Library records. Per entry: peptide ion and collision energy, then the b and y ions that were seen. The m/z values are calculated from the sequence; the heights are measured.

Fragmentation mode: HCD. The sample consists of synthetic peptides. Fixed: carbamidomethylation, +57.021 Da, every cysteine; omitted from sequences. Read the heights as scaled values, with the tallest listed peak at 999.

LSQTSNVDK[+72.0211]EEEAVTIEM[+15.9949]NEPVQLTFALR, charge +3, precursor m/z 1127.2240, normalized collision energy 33
1777.915 (37) = y15
1676.868 (22) = y14
1563.784 (116) = y13
1546.734 (20) = b27²⁺
1503.681 (36) = b13
1434.741 (50) = y12
1432.644 (22) = b12
1303.601 (26) = b11
1287.706 (213) = y11
1174.559 (29) = b10
1173.663 (129) = y10
1045.516 (41) = b9
1044.620 (999) = y9
947.567 (47) = y8
848.499 (195) = y7
845.400 (32) = b8
752.344 (21) = b13²⁺
730.373 (113) = b7
720.440 (169) = y6
716.826 (20) = b12²⁺
652.304 (12) = b11²⁺
631.305 (39) = b6
607.356 (180) = y5
522.814 (25) = y9²⁺
506.309 (125) = y4
430.230 (37) = b4
359.240 (145) = y3
329.182 (25) = b3
288.203 (64) = y2
201.123 (40) = b2
175.119 (169) = y1

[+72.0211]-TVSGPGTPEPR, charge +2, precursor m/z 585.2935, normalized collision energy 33
897.442 (879) = y9
810.410 (670) = y8
753.389 (999) = y7
656.336 (156) = y6
599.315 (141) = y5
498.267 (708) = y4
377.198 (111) = y7²⁺
273.145 (151) = b2
272.172 (583) = y2
175.119 (747) = y1
174.076 (71) = b1

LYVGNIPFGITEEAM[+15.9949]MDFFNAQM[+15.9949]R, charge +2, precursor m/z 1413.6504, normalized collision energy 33
1393.570 (195) = y11
1044.457 (131) = y8
929.430 (383) = y7
782.361 (250) = y6
660.372 (462) = b6
635.293 (400) = y5
547.287 (788) = b5
521.250 (172) = y4
450.213 (222) = y3
433.245 (140) = b4
376.223 (230) = b3
322.154 (156) = y2
277.155 (999) = b2
175.119 (995) = y1

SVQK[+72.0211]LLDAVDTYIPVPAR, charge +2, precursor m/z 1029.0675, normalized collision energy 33
1542.853 (404) = y14
1429.769 (657) = y13
1316.684 (655) = y12
1201.658 (375) = y11
1130.620 (310) = y10
1031.552 (487) = y9
927.515 (96) = b8
916.525 (372) = y8
871.988 (77) = y15²⁺
815.477 (97) = y7
741.451 (64) = b6
652.414 (185) = y6
628.366 (104) = b5
539.330 (999) = y5
515.282 (360) = b4
442.277 (142) = y4
343.209 (353) = y3
315.166 (203) = b3
187.108 (162) = b2
175.119 (429) = y1